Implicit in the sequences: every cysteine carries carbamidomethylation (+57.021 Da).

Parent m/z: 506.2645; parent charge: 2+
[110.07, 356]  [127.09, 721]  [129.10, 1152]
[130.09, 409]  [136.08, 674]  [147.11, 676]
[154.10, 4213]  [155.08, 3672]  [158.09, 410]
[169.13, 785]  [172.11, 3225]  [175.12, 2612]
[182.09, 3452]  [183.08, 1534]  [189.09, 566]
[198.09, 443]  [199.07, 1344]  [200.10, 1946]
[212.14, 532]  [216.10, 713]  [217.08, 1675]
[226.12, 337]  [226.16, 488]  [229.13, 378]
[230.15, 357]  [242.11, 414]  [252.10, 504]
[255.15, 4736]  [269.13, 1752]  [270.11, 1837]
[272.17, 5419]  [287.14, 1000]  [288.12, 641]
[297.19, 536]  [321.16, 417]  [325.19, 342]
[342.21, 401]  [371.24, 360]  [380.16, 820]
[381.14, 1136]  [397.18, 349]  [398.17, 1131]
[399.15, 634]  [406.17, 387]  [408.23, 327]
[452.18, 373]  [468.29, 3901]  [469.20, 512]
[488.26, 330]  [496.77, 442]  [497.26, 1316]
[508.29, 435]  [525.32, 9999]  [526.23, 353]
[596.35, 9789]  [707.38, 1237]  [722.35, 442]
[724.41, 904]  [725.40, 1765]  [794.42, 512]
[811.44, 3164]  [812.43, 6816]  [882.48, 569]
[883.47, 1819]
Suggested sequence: QASQ(deam)AGPVPR (secure)
Mods: deamidation on Q4
Molecular formula: C42H70N14O15
Error: -0.1 ppm
Matched intensity: 77%
Source protein: Synapsin-1 (SYN1, P17600)
Position in protein: 603-612
Annotation:
int GP-CO: 127.09
int GP: 155.08
y1-NH3: 158.09
a2: 172.11
y1: 175.12
b2-H2O: 182.09
b2-NH3: 183.08
int SQ(deam)-CO: 189.09
int SQ(deam)-H2O: 199.07
b2: 200.10
int SQ(deam): 217.08
int AGP: 226.12
y2-NH3: 255.15
b3-H2O: 269.13
b3-NH3: 270.11
y2: 272.17
b3: 287.14
int ASQ(deam): 288.12
int AGPV: 325.19
y3: 371.24
b4-H2O: 398.17
b4-NH3: 399.15
y4: 468.29
b5-H2O: 469.20
prec-H2O++: 497.26
y5-NH3: 508.29
y5: 525.32
b6-H2O: 526.23
y6: 596.35
b8-H2O: 722.35
y7: 725.40
y8-H2O: 794.42
y8: 812.43
y9: 883.47

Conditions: This sample is of Homo sapiens origin. Sample conditions: clinical group: histologically normal; time: adult; material: frontal cortex; extract: SDS-PAGE gel protein fractionation; method: gel fractionation, LTQ Orbitrap Elite; fraction: 10. Protein digestion was performed with trypsin. Fragmentation was done with HCD.